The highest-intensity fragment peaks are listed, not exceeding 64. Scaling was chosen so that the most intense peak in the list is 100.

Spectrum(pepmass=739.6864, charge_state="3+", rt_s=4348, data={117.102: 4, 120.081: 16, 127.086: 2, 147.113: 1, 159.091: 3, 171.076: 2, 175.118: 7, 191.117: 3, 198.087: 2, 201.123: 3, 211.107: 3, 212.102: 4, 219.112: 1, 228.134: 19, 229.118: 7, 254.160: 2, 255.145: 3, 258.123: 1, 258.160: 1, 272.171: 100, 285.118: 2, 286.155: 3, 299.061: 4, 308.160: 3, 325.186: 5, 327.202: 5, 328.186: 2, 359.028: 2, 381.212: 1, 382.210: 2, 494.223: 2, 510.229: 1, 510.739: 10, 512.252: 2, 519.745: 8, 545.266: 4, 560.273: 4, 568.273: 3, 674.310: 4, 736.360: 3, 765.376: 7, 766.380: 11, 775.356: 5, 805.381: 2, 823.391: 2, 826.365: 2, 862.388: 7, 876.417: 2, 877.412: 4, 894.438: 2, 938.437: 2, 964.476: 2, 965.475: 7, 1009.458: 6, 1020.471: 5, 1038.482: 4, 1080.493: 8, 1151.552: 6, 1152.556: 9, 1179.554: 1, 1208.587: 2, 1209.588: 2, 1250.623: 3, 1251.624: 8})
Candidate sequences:
  NPLGEGPASNTVAFSTESADPR: 99%
Molecular formula: C93H145N27O36 | Monoisotopic mass: 2216.0346 Da | Intensity explained: 57% | Backbone bonds with an ion: 15 of 21 | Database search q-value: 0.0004 | Stretches of unproven order: N1-P2, E5-G6, P7-A8, N10-T11, S18-D20
Marked peaks: 272.171 is y2+, 120.081 is F immonium, 1080.493 is y10+, 862.388 is y8+, 175.118 is y1+, 1009.458 is y9+, 1020.471 is b11-H2O+, 775.356 is y7+, 325.186 is b3+, 1038.482 is b11+, 212.102 is b2+, 545.266 is y5+, 674.310 is y6+, 568.273 is b6+, 308.160 is b3-NH3+, 736.360 is b8+, 255.145 is y2-NH3+, 191.117 is AF-CO internal, 201.123 is TV internal, 823.391 is b9+, 805.381 is b9-H2O+, 254.160 is y2-H2O+, 1209.588 is b13+ iso1, 494.223 is b5-NH3+, 382.210 is b4+, 1208.587 is b13+, 1179.554 is y11+, 219.112 is AF internal
Likely co-fragmented peptide: VQVWAQPTGESFK (2+), giving 147.113 is y1+, 228.134 is b2+, 327.202 is b3+, 381.212 is y3+, 765.376 is y7+, 964.476 is y9+

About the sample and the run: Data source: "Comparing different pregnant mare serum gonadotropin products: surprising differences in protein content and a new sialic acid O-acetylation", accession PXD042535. The sample was obtained from Equus caballus. Experimental condition: material: pregnant mare serum gonadotropin product; product: company D. The protease used was trypsin. MS/MS acquired on Q Exactive.